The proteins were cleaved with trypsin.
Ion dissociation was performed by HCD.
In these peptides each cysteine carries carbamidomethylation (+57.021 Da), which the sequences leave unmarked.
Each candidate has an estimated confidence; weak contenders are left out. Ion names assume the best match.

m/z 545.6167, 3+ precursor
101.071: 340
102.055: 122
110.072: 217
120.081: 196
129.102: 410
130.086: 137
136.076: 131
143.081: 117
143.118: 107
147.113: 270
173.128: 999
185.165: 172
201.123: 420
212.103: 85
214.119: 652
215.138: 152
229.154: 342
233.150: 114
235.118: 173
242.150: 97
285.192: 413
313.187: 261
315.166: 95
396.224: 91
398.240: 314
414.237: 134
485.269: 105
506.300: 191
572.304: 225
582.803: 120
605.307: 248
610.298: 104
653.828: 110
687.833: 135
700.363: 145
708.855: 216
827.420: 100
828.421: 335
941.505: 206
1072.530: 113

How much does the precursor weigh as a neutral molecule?
A neutral mass of 1633.828 Da follows from (m/z − 1.00728) × 3.

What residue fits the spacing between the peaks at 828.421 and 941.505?
The peaks are 113.084 apart, matching leucine or isoleucine (L/I) with residue mass 113.084.

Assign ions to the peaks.
immonium Q 101.071, immonium H 110.072, y(1)-18 129.102, y(1)-17 130.086, y(1) 147.113, a(2) 173.128, b(2) 201.123, PH internal 235.118, LQ internal 242.150, y(4) 398.240, y(5) 485.269, y(6) 572.304, y(12)^2 605.307, b(12)-18^2 610.298, y(13)^2 653.828, b(14)-17^2 687.833, y(7) 700.363, y(14)-18^2 708.855, y(9) 828.421, y(10) 941.505

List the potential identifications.
SLQPHMIGAQSSPGPK [secure, 99%]